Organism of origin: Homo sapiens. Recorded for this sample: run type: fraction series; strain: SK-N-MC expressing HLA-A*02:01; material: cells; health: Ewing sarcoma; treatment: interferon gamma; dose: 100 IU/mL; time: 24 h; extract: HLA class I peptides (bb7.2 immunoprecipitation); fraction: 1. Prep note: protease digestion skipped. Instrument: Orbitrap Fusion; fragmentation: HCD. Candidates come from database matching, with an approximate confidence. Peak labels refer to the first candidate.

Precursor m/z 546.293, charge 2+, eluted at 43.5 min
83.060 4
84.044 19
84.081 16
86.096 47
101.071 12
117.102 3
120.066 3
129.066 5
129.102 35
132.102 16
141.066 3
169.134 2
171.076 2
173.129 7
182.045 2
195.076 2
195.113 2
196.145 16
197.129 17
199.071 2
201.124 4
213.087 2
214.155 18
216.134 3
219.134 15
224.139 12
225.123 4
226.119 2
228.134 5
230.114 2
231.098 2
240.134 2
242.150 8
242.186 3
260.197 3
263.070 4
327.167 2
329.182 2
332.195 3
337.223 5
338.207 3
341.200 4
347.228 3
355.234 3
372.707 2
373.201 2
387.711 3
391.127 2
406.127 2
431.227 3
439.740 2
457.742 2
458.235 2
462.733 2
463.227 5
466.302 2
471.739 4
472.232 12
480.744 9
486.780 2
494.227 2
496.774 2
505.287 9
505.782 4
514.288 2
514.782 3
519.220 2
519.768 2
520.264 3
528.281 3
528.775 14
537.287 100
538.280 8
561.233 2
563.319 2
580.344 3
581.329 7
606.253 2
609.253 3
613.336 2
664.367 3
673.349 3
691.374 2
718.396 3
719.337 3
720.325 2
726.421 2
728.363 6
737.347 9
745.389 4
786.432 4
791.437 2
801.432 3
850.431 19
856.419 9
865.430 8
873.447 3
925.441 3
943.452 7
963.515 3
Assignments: 132.102 (y1); 219.134 (y2); 494.227 (y4); 609.253 (y5); 737.347 (y6); 850.431 (y7); 963.515 (y8); 242.150 (b2); 355.234 (b3); 745.389 (b6); 373.201 (b6²⁺); 873.447 (b7); 480.744 (b8²⁺); 201.124 (y2-H2O); 329.182 (y3-H2O); 673.349 (y6-CH4SO); 719.337 (y6-H2O); 720.325 (y6-NH3); 786.432 (y7-CH4SO); 224.139 (b2-H2O); 225.123 (b2-NH3); 337.223 (b3-H2O); 338.207 (b3-NH3); 466.302 (b4-NH3); 580.344 (b5-H2O); 581.329 (b5-NH3); 728.363 (b6-NH3); 856.419 (b7-NH3); 943.452 (b8-NH3); 471.739 (b8-H2O²⁺); 472.232 (b8-NH3²⁺); 101.071 (a1); 214.155 (a2); 514.288 (p-CH4SO²⁺); 537.287 (p-H2O²⁺); 242.186 (internal LK); 263.070 (internal DM(ox)); 391.127 (internal DM(ox)Q); 519.220 (internal KDM(ox)Q); 84.044 (imm(Q-NH3)); 84.081 (imm(K-NH3)); 86.096 (imm(L/I))
Candidates:
- QLLKDM(ox)QSI (confidence 99%)
PTMs: oxidation on M6; Explained intensity: 62%; Bond coverage: 8 of 8; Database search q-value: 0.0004